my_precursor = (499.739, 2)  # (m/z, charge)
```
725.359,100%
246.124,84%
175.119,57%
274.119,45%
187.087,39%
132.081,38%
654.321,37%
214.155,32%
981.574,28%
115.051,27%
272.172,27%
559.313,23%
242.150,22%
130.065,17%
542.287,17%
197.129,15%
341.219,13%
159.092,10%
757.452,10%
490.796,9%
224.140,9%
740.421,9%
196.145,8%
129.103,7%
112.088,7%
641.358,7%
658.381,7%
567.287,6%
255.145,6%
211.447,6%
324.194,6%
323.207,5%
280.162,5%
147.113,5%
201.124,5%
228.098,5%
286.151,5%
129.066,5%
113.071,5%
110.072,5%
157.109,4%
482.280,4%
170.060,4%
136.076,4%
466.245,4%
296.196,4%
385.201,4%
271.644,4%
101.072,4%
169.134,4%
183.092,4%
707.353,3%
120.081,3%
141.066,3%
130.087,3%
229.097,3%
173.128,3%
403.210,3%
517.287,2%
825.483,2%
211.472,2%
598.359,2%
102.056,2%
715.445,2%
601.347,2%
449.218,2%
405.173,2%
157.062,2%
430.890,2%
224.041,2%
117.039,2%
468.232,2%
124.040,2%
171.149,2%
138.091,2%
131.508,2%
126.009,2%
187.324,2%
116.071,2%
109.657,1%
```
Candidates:
#1 SWASTYQR (almost certain)
PTMs: none
Chemical formula: C44H63N13O14
Calculated mass: 997.4617 Da
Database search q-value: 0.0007
Species: Bacillus subtilis
Neutral mass: 997.463 Da
Residues the ladder does not order: S1-W2, Y6-Q7
Peak labels: 101.072 (imm. Q), 112.088 (imm. R-NH3), 136.076 (imm. Y), 157.109 (y1-H2O), 159.092 (imm. W), 175.119 (y1), 246.124 (a2), 274.119 (b2), 286.151 (y2-NH3), 449.218 (y3-NH3), 466.245 (y3), 567.287 (y4), 654.321 (y5), 707.353 (y6-H2O), 725.359 (y6)

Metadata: The sample was obtained from Bacillus subtilis subsp. subtilis str. 168. Sample conditions: strain: 168. Peptides were generated by digestion with trypsin. Mass spectrometer used: Q Exactive.